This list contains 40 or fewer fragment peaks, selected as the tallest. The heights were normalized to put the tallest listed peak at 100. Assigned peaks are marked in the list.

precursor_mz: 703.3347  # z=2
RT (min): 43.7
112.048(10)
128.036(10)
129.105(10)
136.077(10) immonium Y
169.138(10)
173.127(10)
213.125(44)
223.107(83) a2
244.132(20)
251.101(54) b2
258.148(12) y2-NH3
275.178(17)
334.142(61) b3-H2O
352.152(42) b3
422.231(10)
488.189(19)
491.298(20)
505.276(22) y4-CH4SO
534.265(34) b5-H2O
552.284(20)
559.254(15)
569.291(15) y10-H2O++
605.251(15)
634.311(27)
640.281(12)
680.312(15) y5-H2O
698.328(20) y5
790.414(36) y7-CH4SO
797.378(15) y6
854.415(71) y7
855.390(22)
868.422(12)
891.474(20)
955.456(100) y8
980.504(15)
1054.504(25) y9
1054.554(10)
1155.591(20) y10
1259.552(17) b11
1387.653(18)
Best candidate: SYTVTGVEM[Oxidation]FQK
Estimated probability: 99%
PTMs: oxidation on M9 | Chemical formula: C62H96N14O21S | Calculated monoisotopic mass: 1404.6595 Da | Mass error: -3.3 ppm | Explained intensity: 64% | Bond coverage: 7 of 11 | Order taken from the database: S1-Y2, E8-Q11

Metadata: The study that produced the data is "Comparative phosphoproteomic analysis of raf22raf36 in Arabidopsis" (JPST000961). organism=Arabidopsis thaliana. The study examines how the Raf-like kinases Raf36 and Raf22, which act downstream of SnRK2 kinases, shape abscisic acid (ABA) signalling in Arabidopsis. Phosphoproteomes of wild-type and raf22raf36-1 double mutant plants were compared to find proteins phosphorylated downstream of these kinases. The peptides result from digestion with trypsin. The measurements were made on TripleTOF 5600.